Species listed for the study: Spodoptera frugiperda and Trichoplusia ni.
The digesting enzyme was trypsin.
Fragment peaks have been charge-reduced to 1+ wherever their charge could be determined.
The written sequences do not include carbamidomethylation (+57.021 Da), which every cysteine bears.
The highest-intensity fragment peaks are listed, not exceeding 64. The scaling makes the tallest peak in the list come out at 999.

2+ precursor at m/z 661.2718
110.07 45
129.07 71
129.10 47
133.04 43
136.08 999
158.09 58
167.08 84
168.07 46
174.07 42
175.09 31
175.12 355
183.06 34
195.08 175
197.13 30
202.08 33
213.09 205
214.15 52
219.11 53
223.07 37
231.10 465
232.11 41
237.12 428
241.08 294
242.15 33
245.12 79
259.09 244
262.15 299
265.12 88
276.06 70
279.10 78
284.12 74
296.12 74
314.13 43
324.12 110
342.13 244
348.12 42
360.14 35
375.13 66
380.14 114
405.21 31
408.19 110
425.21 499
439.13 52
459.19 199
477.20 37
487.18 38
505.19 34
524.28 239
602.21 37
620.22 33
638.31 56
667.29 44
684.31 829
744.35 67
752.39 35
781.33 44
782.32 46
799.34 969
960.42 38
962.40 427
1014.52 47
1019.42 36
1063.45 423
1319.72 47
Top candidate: EETYDCVYSR
Assignment confidence: 99%
Mods: only the fixed ones; Explained intensity: 79%; Measured neutral mass: 1320.529 Da; Order taken from the database: none
Peak labels: 133.04 -> immonium C(cam) | 136.08 -> immonium Y | 158.09 -> y1-NH3 | 175.12 -> y1 | 231.10 -> a2 | 237.12 -> int TY-CO | 241.08 -> b2-H2O | 245.12 -> y2-NH3 | 259.09 -> b2 | 262.15 -> y2 | 265.12 -> int TY | 276.06 -> int DC | 279.10 -> int YD | 342.13 -> b3-H2O | 360.14 -> b3 | 375.13 -> int DCV | 380.14 -> int TYD | 408.19 -> y3-NH3 | 425.21 -> y3 | 439.13 -> int YDC | 505.19 -> b4-H2O | 524.28 -> y4 | 620.22 -> b5-H2O | 667.29 -> y5-NH3 | 684.31 -> y5 | 781.33 -> y6-H2O | 782.32 -> y6-NH3 | 799.34 -> y6 | 962.40 -> y7 | 1063.45 -> y8